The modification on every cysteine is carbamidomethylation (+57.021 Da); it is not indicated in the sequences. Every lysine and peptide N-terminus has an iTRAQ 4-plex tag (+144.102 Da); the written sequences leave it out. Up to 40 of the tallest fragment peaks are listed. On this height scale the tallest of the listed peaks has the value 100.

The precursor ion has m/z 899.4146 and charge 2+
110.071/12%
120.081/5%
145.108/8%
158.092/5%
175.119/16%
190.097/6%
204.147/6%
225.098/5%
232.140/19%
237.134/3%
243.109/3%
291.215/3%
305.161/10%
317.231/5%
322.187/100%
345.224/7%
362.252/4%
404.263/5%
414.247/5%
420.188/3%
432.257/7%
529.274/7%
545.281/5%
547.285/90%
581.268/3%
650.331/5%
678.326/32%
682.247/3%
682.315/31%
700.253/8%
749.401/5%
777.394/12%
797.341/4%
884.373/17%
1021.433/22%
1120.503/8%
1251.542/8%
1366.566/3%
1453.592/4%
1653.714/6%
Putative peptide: SLSDMVHSDTSGDFR (99%)
Modifications: only the fixed ones | Chemical formula: C71[13C]3H116N21[15N]O28S | Monoisotopic mass: 1796.8121 Da | Mass error: +1.4 ppm | Cleavages seen: 12 of 14 | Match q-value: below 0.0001 | Taxon: Mus musculus | Neutral mass: 1796.815 Da | Residues the ladder does not order: S11-D13
Ion assignments:
110.071/12% imm H
120.081/5% imm F
145.108/8% cleaved tag
158.092/5% y1-NH3
175.119/16% y1
190.097/6% unknown
204.147/6% a1
225.098/5% HS internal
232.140/19% b1
237.134/3% VH internal
243.109/3% unknown
291.215/3% unknown
305.161/10% y2-NH3
317.231/5% a2
322.187/100% y2
345.224/7% b2
362.252/4% unknown
404.263/5% a3
414.247/5% b3-H2O
420.188/3% y3-NH3
432.257/7% b3
529.274/7% b4-H2O
545.281/5% unknown
547.285/90% b4
581.268/3% y5
650.331/5% a5
678.326/32% b5
682.247/3% unknown
682.315/31% y6
700.253/8% unknown
749.401/5% a6
777.394/12% b6
797.341/4% y7
884.373/17% y8
1021.433/22% y9
1120.503/8% y10
1251.542/8% y11
1366.566/3% y12
1453.592/4% y13
1653.714/6% unknown

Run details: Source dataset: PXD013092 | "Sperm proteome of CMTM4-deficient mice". Sample from Mus musculus. Conditions of this sample: material: sperm; itraq mix: Cmtm4 knockout and wild type. The digest was prepared with trypsin. MS instrument: Q Exactive.